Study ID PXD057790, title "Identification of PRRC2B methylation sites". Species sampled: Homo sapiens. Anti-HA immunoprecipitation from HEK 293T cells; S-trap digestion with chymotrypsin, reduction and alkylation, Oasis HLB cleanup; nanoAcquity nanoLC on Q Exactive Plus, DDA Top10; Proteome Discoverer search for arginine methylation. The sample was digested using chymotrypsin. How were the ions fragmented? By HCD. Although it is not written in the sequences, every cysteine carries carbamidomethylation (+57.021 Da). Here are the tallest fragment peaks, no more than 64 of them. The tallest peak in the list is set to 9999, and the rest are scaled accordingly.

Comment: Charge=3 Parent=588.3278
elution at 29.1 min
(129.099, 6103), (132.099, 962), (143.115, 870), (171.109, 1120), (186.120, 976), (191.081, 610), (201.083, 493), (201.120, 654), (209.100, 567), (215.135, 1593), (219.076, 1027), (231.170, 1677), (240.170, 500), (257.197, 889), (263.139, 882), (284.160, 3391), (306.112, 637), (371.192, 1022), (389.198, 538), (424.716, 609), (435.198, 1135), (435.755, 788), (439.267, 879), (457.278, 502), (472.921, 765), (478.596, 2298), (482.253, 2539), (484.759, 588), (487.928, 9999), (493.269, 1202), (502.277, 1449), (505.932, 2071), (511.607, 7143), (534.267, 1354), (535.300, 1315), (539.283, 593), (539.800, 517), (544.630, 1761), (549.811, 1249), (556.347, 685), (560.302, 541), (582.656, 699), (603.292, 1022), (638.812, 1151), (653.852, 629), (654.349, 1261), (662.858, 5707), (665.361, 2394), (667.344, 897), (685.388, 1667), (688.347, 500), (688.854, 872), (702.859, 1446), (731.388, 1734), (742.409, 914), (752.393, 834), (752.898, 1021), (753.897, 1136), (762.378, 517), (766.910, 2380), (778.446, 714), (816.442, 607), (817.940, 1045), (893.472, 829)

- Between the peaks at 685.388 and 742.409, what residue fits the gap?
  Observed 57.021, residue mass 57.021, matched to glycine (G).

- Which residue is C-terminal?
  L/I = leucine or isoleucine.

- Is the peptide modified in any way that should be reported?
  No, there is none to report.

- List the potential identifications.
  KKAEVEGKDLPEHAVL
Estimated confidence: confident

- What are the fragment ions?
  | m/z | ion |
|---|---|
| 231.170 | y2 |
| 439.267 | y4 |
| 665.361 | y6 |
| 778.446 | y7 |
| 893.472 | y8 |
| 539.800 | y10^2 |
| 653.852 | y12^2 |
| 753.897 | y14^2 |
| 817.940 | y15^2 |
| 257.197 | b2 |
| 457.278 | b4 |
| 556.347 | b5 |
| 685.388 | b6 |
| 742.409 | b7 |
| 435.755 | b8^2 |
| 493.269 | b9^2 |
| 549.811 | b10^2 |
| 662.858 | b12^2 |
| 731.388 | b13^2 |
| 766.910 | b14^2 |
| 816.442 | b15^2 |
| 502.277 | y9-H2O^2 |
| 240.170 | b2-NH3 |
| 484.759 | b9-NH3^2 |
| 654.349 | b12-NH3^2 |
| 582.656 | parent-NH3^3 |
| 435.198 | internal PEHA |
| 534.267 | internal PEHAV |

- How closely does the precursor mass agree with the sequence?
  The calculated m/z equals 588.3281; accordingly, the error equals -0.5 ppm.

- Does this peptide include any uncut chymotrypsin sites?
  Zero missed sites.

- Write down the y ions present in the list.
  y2, y4, y6, y7, y8, y10, y12, y14 and y15.